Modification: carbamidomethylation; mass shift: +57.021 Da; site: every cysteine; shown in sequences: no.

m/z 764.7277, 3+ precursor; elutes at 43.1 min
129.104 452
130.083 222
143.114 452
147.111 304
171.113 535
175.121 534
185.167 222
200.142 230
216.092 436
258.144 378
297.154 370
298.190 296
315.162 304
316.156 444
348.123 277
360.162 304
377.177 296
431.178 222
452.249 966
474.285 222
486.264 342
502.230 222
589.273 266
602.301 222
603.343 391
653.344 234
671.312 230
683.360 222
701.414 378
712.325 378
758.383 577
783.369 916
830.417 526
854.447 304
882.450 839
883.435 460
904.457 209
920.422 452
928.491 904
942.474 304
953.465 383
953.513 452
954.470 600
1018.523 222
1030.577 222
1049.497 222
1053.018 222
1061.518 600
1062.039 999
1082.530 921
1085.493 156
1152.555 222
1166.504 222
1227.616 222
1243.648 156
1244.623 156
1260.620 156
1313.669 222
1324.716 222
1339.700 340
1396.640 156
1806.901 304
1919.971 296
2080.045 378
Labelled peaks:
y1 +K: 147.111
y4 +SFA: 452.249
y6 +ME: 712.325
y7 +A: 783.369
y8 +V: 882.450
y9 +A: 953.465
y10 +E: 1082.530
y17: 1806.901
y18 +L: 1919.971
y20^2 +SD: 1061.518
b2 +AV: 171.113
b3 +S: 258.144
b5 +DL: 486.264
b9: 928.491
b13: 1339.700
y20-NH3^2: 1053.018
internal-MES: 348.123
Shortlist:
#1 AVSDLANRTPGKEAVAMESFAK - near certain
Modifications: none | Molecular formula: C98H162N28O33S | Theoretical neutral mass: 2291.1580 Da | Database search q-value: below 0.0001

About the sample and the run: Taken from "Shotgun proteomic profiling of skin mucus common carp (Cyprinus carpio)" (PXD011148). The sample is from Cyprinus carpio. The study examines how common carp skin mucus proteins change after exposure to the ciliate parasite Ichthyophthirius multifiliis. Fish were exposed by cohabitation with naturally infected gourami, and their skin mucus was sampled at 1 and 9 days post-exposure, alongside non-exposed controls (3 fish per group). The sample: material: skin mucus; treatment: Ichthyophthirius multifiliis exposure by cohabitation; time: 1 day post-exposure; group: exposed 1 day. Peptides were produced with trypsin as the protease. MS instrument: TripleTOF 5600.